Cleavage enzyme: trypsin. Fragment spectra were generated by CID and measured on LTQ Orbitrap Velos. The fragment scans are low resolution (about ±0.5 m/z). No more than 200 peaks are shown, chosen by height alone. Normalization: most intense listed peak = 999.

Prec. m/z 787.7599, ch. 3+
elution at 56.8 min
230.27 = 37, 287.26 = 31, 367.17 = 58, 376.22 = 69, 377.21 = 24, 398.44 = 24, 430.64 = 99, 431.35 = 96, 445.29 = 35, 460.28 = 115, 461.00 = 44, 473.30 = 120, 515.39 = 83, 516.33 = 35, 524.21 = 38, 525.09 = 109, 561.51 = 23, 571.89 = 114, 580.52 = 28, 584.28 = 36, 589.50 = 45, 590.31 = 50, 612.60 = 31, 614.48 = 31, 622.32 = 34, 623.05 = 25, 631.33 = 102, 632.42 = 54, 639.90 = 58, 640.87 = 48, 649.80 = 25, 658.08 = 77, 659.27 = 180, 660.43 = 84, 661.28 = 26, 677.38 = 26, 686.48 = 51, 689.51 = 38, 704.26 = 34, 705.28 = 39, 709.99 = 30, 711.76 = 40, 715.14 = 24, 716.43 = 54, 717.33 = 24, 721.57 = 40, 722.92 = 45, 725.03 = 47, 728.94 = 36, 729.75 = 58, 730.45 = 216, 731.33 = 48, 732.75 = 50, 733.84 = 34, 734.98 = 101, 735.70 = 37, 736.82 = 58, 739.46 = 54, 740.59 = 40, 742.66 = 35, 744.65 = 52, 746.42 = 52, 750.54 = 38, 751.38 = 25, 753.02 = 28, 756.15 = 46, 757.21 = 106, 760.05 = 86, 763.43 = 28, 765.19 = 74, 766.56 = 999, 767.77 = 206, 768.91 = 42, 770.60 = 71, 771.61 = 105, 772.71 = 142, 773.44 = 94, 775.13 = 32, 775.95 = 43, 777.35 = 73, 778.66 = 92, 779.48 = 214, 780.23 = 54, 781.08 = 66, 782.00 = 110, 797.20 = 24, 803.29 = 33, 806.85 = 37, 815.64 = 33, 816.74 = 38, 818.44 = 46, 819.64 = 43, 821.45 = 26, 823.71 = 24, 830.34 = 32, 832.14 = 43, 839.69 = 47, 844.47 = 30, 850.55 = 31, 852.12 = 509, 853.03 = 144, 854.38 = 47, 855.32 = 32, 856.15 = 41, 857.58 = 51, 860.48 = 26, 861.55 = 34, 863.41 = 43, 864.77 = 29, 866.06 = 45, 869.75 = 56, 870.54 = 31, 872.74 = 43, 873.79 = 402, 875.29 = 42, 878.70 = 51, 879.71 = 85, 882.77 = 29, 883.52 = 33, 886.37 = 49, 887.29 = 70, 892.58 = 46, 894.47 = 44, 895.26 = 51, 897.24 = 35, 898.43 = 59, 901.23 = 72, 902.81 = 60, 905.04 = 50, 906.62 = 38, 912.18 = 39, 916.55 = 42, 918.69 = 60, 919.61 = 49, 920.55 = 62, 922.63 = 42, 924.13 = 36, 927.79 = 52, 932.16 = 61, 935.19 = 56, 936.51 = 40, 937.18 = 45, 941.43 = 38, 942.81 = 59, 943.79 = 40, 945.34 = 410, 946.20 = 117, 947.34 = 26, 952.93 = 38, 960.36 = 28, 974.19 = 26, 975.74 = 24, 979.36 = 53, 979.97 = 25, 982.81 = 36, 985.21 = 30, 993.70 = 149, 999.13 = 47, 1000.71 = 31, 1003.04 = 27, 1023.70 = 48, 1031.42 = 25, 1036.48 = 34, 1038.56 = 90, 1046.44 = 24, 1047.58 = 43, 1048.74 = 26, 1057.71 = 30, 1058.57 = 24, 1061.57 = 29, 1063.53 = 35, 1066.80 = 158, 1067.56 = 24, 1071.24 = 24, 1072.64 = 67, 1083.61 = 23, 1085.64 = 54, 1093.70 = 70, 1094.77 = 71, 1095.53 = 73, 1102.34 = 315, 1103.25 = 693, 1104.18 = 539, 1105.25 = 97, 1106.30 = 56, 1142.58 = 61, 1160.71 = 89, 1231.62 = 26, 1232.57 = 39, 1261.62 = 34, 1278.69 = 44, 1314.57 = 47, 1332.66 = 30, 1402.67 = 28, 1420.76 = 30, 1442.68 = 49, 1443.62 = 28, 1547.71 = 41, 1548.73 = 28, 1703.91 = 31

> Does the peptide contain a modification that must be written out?
Yes (a TMT 6/10/11-plex tag on the N-terminus, N-ethylmaleimide on C5, a TMT 6/10/11-plex tag on K12 and a TMT 6/10/11-plex tag on K13).

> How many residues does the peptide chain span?
A total of 13 residues.

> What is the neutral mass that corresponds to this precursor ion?
2360.258 Da, from (m/z − 1.00728) × 3.

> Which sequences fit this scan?
(tmt)-GWWPC(nem)VTEEGEK(tmt)K(tmt)
Estimated probability: 99%
Not ruled out: none

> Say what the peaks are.
376.22	y1
525.09	y5^2+
1278.69	y7
852.12	y10^2+
945.34	y11^2+
287.26	b1
473.30	b2
659.27	b3
1083.61	b6
1442.68	b9
993.70	b12^2+
1160.71	y6-NH3
460.28	y8^3+ or y4^2+
782.00	p-H2O^3+
377.21	y1 isotope
660.43	b3 isotope
1443.62	b9 isotope

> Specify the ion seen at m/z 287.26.
At m/z 287.26: b1, corresponding to the first residue (G), charge 1+.

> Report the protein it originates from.
Dysferlin (Dysf, Q9ESD7), residues 1977 to 1989.